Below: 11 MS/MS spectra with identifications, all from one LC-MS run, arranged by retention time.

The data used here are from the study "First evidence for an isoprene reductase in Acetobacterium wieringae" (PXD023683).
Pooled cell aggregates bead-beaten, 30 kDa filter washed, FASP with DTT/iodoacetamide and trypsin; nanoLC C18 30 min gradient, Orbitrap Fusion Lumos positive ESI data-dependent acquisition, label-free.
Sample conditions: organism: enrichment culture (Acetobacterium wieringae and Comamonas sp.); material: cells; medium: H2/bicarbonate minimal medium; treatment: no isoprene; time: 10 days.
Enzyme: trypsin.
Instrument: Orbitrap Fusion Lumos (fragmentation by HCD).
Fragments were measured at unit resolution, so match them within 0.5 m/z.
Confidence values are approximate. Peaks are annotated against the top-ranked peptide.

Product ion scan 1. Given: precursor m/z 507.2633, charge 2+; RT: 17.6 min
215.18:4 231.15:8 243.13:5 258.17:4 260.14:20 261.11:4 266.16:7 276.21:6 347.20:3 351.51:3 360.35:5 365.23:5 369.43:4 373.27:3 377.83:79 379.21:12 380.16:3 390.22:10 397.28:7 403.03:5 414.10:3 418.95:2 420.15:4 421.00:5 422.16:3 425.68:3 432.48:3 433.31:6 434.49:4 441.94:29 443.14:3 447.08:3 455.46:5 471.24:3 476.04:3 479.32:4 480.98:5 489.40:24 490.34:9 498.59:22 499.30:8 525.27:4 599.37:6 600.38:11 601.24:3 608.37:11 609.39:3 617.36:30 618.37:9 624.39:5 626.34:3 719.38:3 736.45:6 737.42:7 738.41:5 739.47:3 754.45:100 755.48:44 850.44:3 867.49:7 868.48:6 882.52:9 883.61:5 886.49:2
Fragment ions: 276.21 [y2 +EK]; 390.22 [y3 +N]; 489.40 [y4 +V]; 617.36 [y5 +Q]; 754.45 [y6 +H]; 377.83 [y6++]; 882.52 [y7 +K]; 441.94 [y7++]; 260.14 [b2 +MK]; 397.28 [b3 +H]; 525.27 [b4 +Q]; 624.39 [b5 +V]; 867.49 [b7 +NE]; 258.17 [y2-H2O]; 373.27 [y3-NH3]; 599.37 [y5-H2O]; 600.38 [y5-NH3]; 736.45 [y6-H2O]; 737.42 [y6-NH3]; 243.13 [b2-NH3]; 379.21 [b3-H2O]; 850.44 [b7-NH3]; 498.59 [prec-H2O++]; 490.34 [y4 isotope]; 601.24 [y5-NH3 isotope]; 618.37 [y5 isotope]; 755.48 [y6 isotope]; 883.61 [y7 isotope]
Candidate sequences:
#1 MKHQVNEK (prob. 0.99)

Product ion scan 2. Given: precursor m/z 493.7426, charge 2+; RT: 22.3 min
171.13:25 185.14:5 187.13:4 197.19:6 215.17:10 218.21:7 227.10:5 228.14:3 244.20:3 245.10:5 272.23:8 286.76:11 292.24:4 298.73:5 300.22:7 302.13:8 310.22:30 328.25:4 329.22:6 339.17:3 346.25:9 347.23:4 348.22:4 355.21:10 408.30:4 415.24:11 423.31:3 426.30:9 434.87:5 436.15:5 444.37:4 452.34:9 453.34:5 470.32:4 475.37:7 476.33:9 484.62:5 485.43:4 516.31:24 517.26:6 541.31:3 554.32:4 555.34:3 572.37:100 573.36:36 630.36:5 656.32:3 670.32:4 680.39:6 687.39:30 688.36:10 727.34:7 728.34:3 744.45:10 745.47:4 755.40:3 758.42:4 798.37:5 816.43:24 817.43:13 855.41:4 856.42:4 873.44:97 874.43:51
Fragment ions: 218.21 [y2 +AK]; 346.25 [y3 +Q]; 475.37 [y4 +E]; 572.37 [y5 +P]; 286.76 [y5++]; 687.39 [y6 +D]; 816.43 [y7 +E]; 873.44 [y8 +G]; 171.13 [b2 +LG]; 300.22 [b3 +E]; 415.24 [b4 +D]; 328.25 [y3-H2O]; 329.22 [y3-NH3]; 554.32 [y5-H2O]; 670.32 [y6-NH3]; 798.37 [y7-H2O]; 855.41 [y8-H2O]; 272.23 [a3]; 573.36 [y5 isotope]; 688.36 [y6 isotope]; 817.43 [y7 isotope]; 874.43 [y8 isotope]
Candidate sequences:
#1 LGEDPEQAK (prob. 0.99)

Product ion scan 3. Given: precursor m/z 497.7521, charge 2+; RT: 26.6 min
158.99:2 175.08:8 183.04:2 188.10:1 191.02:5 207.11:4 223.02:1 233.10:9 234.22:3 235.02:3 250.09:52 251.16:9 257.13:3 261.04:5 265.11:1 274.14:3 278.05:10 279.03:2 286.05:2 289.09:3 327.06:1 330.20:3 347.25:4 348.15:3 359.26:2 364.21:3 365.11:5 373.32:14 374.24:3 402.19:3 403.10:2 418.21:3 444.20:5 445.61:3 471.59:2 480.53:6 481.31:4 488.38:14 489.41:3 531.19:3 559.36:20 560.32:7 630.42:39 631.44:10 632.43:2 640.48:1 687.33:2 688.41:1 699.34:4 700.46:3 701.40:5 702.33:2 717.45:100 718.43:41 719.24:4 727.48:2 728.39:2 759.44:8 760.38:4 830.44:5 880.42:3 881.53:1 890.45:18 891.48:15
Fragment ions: 175.08 [y1 +R]; 274.14 [y2 +V]; 373.32 [y3 +V]; 488.38 [y4 +D]; 559.36 [y5 +A]; 630.42 [y6 +A]; 717.45 [y7 +S]; 359.26 [y7++]; 880.42 [y8 +Y]; 278.05 [b2 +NY]; 365.11 [b3 +S]; 257.13 [y2-NH3]; 699.34 [y7-H2O]; 261.04 [b2-NH3]; 347.25 [b3-H2O]; 418.21 [b4-H2O]; 250.09 [a2]; 374.24 [y3 isotope]; 489.41 [y4 isotope]; 560.32 [y5 isotope]; 631.44 [y6 isotope]; 718.43 [y7 isotope]; 881.53 [y8 isotope]
Candidate sequences:
#1 NYSAADVVR (prob. 0.99)

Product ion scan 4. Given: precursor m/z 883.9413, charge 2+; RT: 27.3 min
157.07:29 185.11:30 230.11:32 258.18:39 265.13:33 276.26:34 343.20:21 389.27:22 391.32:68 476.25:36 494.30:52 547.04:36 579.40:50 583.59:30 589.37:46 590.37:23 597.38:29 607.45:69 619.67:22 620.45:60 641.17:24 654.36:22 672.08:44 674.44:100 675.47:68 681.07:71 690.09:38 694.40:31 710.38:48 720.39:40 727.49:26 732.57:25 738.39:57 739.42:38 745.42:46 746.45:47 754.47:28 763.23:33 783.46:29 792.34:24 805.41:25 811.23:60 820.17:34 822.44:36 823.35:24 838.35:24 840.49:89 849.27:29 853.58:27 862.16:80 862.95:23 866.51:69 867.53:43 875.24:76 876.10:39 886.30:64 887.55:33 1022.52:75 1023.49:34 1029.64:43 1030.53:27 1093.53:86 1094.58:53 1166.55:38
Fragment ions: 276.26 [y2 +EK]; 389.27 [y3 +I]; 674.44 [y6 +PST]; 745.42 [y7 +A]; 1029.64 [y9 +FH]; 1166.55 [y10 +H]; 619.67 [y11++ +A]; 792.34 [y14++ +EES]; 185.11 [b2 +AL]; 738.39 [b7]; 1022.52 [b9 +FH]; 1093.53 [b10 +A]; 720.39 [b7-H2O]; 157.07 [a2]; 727.49 [y7-H2O or y13++]; 875.24 [prec-H2O++]; 1023.49 [b9 isotope]; 1030.53 [y9 isotope]; 1094.58 [b10 isotope]
Candidate sequences:
#1 ALEESAHFHAPSTIEK (prob. 0.99)

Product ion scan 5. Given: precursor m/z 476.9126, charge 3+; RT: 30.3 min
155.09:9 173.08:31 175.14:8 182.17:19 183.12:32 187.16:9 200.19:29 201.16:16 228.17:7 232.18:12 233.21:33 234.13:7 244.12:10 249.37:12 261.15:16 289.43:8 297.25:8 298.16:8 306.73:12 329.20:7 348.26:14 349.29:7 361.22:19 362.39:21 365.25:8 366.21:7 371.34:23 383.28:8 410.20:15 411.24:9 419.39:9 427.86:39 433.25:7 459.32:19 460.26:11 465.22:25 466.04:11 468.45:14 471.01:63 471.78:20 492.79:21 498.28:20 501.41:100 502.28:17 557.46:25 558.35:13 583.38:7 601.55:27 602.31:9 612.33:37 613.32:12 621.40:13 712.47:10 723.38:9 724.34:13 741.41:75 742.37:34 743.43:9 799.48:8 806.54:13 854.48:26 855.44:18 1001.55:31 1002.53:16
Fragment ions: 175.14 [y1 +R]; 232.18 [y2 +G]; 361.22 [y3 +E]; 498.28 [y4 +H]; 612.33 [y5 +N]; 306.73 [y5++]; 741.41 [y6 +E]; 371.34 [y6++]; 854.48 [y7 +I]; 427.86 [y7++]; 1001.55 [y8 +F]; 501.41 [y8++]; 601.55 [y10++ +SI]; 228.17 [b2 +QV]; 723.38 [y6-H2O]; 724.34 [y6-NH3]; 297.25 [b3-H2O]; 298.16 [b3-NH3]; 799.48 [b7-H2O]; 200.19 [a2]; 471.01 [prec-H2O+++]; 613.32 [y5 isotope]; 742.37 [y6 isotope]; 855.44 [y7 isotope]; 1002.53 [y8 isotope]
Candidate sequences:
#1 QVSIFIENHEGR (prob. 0.99)

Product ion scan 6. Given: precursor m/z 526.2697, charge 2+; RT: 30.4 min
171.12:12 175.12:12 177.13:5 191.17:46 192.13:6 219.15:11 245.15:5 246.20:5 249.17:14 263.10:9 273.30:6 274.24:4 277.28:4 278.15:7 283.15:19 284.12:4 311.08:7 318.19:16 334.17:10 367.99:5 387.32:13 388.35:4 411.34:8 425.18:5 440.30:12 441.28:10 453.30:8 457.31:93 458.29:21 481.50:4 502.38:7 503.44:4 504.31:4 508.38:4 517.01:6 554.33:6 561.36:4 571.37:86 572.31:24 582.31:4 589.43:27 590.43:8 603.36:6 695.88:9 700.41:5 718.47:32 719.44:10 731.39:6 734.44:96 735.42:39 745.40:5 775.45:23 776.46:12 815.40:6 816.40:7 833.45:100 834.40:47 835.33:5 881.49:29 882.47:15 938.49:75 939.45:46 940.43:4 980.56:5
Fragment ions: 175.12 [y1 +R]; 246.20 [y2 +A]; 457.31 [y4 +PN]; 571.37 [y5 +N]; 734.44 [y6 +Y]; 881.49 [y7 +F]; 938.49 [y8 +G]; 171.12 [b2 +LG]; 318.19 [b3 +F]; 440.30 [y4-NH3]; 554.33 [y5-NH3]; 453.30 [a4]; 458.29 [y4 isotope]; 572.31 [y5 isotope]; 735.42 [y6 isotope]; 882.47 [y7 isotope]; 939.45 [y8 isotope]
Candidate sequences:
#1 LGFYNPNAR (prob. 0.99)

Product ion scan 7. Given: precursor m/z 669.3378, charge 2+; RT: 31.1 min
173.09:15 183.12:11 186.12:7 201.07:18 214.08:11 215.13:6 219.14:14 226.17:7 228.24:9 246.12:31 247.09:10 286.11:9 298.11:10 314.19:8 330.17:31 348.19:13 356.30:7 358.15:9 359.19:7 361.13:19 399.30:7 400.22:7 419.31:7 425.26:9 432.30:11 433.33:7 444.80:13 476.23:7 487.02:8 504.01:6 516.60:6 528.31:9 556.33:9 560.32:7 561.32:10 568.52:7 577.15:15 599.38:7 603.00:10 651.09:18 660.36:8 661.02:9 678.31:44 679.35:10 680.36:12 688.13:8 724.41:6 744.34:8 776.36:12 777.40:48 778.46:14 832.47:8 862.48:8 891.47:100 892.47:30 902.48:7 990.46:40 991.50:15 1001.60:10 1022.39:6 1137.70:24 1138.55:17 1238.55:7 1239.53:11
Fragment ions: 246.12 [y2 +AR]; 361.13 [y3 +D]; 476.23 [y4 +D]; 577.15 [y5 +T]; 678.31 [y6 +T]; 777.40 [y7 +V]; 891.47 [y8 +N]; 990.46 [y9 +V]; 1238.55 [y11 +TF]; 201.07 [b2 +VT]; 348.19 [b3 +F]; 561.32 [b5 +VN]; 862.48 [b8 +VTT]; 183.12 [b2-H2O]; 330.17 [b3-H2O]; 744.34 [b7-NH3]; 173.09 [a2]; 419.31 [a4]; 679.35 [y6 isotope]; 778.46 [y7 isotope]; 892.47 [y8 isotope]; 991.50 [y9 isotope]
Candidate sequences:
#1 VTFVNVTTDDAR (prob. 0.99)

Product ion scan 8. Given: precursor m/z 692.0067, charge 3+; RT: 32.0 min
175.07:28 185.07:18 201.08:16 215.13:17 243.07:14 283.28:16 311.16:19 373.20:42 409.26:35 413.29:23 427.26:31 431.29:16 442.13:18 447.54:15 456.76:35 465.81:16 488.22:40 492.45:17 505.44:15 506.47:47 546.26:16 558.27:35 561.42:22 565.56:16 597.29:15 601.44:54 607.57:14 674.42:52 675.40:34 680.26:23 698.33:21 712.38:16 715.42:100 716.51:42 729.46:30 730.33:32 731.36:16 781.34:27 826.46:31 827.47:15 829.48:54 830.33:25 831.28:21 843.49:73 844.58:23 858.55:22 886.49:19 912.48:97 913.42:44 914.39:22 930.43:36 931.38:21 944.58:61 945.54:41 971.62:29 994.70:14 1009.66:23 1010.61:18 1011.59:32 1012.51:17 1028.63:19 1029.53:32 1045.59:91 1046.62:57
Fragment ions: 175.07 [y1 +R]; 373.20 [y3 +VV]; 488.22 [y4 +D]; 601.44 [y5 +L]; 715.42 [y6 +N]; 843.49 [y7 +Q]; 944.58 [y8 +T]; 1045.59 [y9 +T]; 427.26 [b4]; 558.27 [b5 +M]; 730.33 [b7 +GD]; 829.48 [b8 +V]; 930.43 [b9 +T]; 465.81 [b9++]; 1029.53 [b10 +V]; 680.26 [b13++ +TTQ]; 1028.63 [y9-NH3]; 215.13 [b2-H2O]; 409.26 [b4-H2O]; 597.29 [b6-H2O]; 712.38 [b7-H2O]; 506.47 [b10-H2O++]; 607.57 [b12-H2O++]; 716.51 [y6 isotope]; 731.36 [b7 isotope]; 830.33 [b8 isotope]; 844.58 [y7 isotope]; 931.38 [b9 isotope]; 945.54 [y8 isotope]; 1046.62 [y9 isotope]
Candidate sequences:
#1 MTGHMGDVTVTTQNLDVVR (prob. 0.99)

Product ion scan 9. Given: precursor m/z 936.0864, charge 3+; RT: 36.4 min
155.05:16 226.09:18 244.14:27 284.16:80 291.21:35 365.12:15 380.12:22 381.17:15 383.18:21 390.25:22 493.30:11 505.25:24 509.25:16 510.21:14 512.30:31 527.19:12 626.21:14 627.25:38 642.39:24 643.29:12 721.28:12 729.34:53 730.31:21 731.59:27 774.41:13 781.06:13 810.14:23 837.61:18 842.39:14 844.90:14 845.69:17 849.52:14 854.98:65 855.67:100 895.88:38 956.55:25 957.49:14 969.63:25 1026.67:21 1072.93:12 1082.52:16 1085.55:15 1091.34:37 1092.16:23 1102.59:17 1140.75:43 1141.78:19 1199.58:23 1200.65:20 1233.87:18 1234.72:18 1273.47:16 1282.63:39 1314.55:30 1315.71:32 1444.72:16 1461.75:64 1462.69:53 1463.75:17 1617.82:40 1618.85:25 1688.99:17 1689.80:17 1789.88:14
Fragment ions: 291.21 [y3 +SGK]; 390.25 [y4 +V]; 505.25 [y5 +D]; 642.39 [y6 +H]; 729.34 [y7 +S]; 956.55 [y9 +NL]; 1085.55 [y10 +E]; 1199.58 [y11 +N]; 1314.55 [y12 +D]; 1461.75 [y13 +F]; 731.59 [y13++]; 781.06 [y14++ +V]; 1617.82 [y15 +G]; 844.90 [y16++ +A]; 1789.88 [y17 +T]; 895.88 [y17++]; 1026.67 [y19++ +DF]; 1091.34 [y20++ +E]; 1140.75 [y21++ +V]; 1233.87 [y23++ +GE]; 244.14 [b2 +EN]; 527.19 [b5 +PGE]; 626.21 [b6 +V]; 1444.72 [y13-NH3]; 226.09 [b2-H2O]; 380.12 [b4-H2O]; 509.25 [b5-H2O]; 842.39 [y8 or a8]; 643.29 [y6 isotope]; 730.31 [y7 isotope]; 957.49 [y9 isotope]; 1200.65 [y11 isotope]; 1462.69 [y13 isotope]; 1618.85 [y15 isotope]
Candidate sequences:
#1 ENPGEVEDFTAGVFDNENLSHDVSGK (prob. 0.99)

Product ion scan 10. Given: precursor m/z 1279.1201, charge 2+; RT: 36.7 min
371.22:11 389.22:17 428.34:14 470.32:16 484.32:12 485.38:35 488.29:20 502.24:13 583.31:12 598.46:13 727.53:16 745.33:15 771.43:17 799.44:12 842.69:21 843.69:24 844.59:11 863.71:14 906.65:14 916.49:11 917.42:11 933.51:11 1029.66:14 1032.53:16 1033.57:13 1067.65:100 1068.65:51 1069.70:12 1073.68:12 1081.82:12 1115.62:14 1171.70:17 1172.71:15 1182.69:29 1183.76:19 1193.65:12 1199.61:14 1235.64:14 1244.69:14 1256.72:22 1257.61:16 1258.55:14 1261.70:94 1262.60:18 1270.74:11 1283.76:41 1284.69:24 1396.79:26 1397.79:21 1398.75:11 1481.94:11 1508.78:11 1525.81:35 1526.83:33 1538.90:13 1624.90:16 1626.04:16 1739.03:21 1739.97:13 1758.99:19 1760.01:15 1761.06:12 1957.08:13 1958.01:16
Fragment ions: 428.34 [y4]; 485.38 [y5 +G]; 598.46 [y6 +I]; 727.53 [y7 +E]; 842.69 [y8 +D]; 1067.65 [y10 +PQ]; 1182.69 [y11 +D]; 1283.76 [y12 +T]; 1396.79 [y13 +I]; 1525.81 [y14 +E]; 1624.90 [y15 +V]; 1739.03 [y16 +N]; 1957.08 [y18 +SM]; 502.24 [b5]; 933.51 [b9]; 1032.53 [b10 +V]; 1508.78 [y14-NH3]; 484.32 [b5-H2O]; 583.31 [b6-H2O]; 916.49 [b9-NH3]; 1256.72 [b12-H2O]; 1033.57 [b10 isotope]; 1068.65 [y10 isotope]; 1183.76 [y11 isotope]; 1284.69 [y12 isotope]; 1397.79 [y13 isotope]; 1526.83 [y14 isotope]; 1626.04 [y15 isotope]; 1739.97 [y16 isotope]; 1958.01 [y18 isotope]
Candidate sequences:
#1 ISEGDVSMNVEITDPQDEIGPALK (prob. 0.99)

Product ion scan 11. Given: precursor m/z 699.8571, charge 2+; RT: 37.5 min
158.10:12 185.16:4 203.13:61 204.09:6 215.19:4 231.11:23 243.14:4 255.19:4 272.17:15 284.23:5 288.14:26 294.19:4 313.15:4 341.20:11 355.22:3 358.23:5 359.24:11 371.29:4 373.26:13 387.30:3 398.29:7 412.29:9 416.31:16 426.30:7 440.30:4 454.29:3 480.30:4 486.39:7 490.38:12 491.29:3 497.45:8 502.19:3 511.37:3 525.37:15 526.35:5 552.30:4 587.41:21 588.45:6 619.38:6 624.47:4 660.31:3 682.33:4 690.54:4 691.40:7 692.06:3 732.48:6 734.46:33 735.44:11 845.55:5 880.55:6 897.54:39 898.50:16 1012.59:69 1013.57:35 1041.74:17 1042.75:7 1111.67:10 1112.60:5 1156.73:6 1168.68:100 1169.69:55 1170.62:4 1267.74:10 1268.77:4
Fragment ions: 272.17 [y2 +PR]; 373.26 [y3 +T]; 486.39 [y4 +I]; 587.41 [y5 +T]; 734.46 [y6 +F]; 897.54 [y7 +Y]; 1012.59 [y8 +D]; 1111.67 [y9 +V]; 1168.68 [y10 +G]; 1267.74 [y11 +V]; 231.11 [b2 +MV]; 288.14 [b3 +G]; 387.30 [b4 +V]; 502.19 [b5 +D]; 158.10 [y1-NH3]; 255.19 [y2-NH3]; 355.22 [y3-H2O]; 880.55 [y7-NH3]; 203.13 [a2]; 359.24 [a4]; 588.45 [y5 isotope]; 735.44 [y6 isotope]; 898.50 [y7 isotope]; 1013.57 [y8 isotope]; 1112.60 [y9 isotope]; 1169.69 [y10 isotope]; 1268.77 [y11 isotope]
Candidate sequences:
#1 MVGVDYFTITPR (prob. 0.99)